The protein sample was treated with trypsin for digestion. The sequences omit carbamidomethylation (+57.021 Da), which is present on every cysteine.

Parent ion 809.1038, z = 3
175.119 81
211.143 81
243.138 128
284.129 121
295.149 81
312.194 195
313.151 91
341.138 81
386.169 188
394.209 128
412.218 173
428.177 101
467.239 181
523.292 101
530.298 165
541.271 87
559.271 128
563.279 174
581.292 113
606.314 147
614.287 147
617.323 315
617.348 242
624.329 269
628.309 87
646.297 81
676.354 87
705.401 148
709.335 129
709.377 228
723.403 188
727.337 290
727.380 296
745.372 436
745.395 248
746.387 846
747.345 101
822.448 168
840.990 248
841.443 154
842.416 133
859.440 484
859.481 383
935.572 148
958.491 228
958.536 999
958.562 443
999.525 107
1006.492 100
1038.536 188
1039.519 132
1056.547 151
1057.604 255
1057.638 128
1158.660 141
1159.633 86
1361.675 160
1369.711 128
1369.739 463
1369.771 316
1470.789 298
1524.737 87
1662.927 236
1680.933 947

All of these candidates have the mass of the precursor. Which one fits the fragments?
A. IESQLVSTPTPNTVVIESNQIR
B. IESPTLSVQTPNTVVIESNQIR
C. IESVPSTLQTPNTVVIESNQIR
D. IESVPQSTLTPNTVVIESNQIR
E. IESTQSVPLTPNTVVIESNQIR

Option E. Per candidate, the matched b and y ions number 11 for A, 11 for B, 11 for C, 12 for D and 16 for E.

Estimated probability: 99%
Assignments: 175.12: y1 | 530.30: y4 | 617.35: y5 | 746.39: y6 | 958.54: y8 | 1057.60: y9 | 1158.66: y10 | 1369.74: y12 | 1470.79: y13 | 1680.93: y15 | 243.14: b2 | 559.27: b5 | 646.30: b6 | 745.37: b7 | 842.42: b8 | 1056.55: b10 | 841.44: y7-H2O | 727.38: y13-NH3++ | 541.27: b5-H2O | 1038.54: b10-H2O | 1039.52: b10-NH3 | 1662.93: b16-NH3 | 211.14: PL internal | 312.19: PLT internal | 313.15: TPN internal | 412.22: QSVP internal | 523.29: PLTPN internal